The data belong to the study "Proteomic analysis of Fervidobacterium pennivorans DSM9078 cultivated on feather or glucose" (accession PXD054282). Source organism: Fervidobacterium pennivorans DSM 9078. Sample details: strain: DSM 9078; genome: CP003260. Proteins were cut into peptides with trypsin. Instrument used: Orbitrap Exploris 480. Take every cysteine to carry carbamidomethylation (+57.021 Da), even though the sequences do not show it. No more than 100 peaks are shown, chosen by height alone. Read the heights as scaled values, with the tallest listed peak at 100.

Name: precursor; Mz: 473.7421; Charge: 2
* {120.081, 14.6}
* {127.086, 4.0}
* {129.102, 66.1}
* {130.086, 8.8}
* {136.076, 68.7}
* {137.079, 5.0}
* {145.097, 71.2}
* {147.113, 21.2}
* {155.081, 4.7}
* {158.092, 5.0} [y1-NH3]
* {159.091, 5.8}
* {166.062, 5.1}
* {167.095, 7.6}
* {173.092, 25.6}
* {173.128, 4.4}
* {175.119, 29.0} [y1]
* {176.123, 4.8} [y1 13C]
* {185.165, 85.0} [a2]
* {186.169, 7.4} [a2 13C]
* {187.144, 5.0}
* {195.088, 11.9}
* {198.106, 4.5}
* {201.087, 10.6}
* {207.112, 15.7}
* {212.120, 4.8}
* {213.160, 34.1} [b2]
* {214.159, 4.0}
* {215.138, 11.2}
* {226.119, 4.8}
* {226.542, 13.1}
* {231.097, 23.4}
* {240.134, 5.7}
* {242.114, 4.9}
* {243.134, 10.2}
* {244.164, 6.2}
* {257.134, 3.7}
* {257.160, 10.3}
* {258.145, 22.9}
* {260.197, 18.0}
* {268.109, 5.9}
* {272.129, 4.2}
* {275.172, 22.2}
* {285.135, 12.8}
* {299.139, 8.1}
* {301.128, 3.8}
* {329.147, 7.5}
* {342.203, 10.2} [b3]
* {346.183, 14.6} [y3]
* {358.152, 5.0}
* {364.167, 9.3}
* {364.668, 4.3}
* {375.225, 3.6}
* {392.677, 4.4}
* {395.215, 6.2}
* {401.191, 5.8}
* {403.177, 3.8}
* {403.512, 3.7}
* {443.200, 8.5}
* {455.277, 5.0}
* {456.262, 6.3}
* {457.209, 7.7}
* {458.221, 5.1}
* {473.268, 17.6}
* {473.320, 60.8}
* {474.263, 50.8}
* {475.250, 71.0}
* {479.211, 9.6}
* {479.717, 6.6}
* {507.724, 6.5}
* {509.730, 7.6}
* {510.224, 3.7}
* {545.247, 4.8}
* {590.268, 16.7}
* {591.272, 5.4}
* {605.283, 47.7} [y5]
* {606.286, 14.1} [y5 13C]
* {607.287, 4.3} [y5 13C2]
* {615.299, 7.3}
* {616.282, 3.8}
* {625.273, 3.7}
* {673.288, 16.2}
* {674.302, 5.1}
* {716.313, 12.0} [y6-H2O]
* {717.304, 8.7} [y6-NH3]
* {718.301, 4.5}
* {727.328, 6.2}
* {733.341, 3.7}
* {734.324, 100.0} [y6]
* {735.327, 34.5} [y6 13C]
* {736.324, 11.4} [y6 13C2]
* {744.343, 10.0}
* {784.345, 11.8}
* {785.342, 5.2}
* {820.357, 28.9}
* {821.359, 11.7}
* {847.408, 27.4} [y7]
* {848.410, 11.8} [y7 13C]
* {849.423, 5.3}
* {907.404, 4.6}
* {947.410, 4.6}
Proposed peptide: VLEMQGNR (high)
Chemical formula: C38H67N13O13S | Monoisotopic mass: 945.4702 Da | Precursor mass error: -0.6 ppm | Matched intensity: 31% | Bond coverage: 5 of 7 | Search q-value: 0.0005 | Protein match: UDP-N-acetylglucosamine 2-epimerase (Ferpe_0106, H9U9S5) | Residues: 332-339 | Organism: Fervidobacterium pennivorans | Precursor neutral mass: 945.470 Da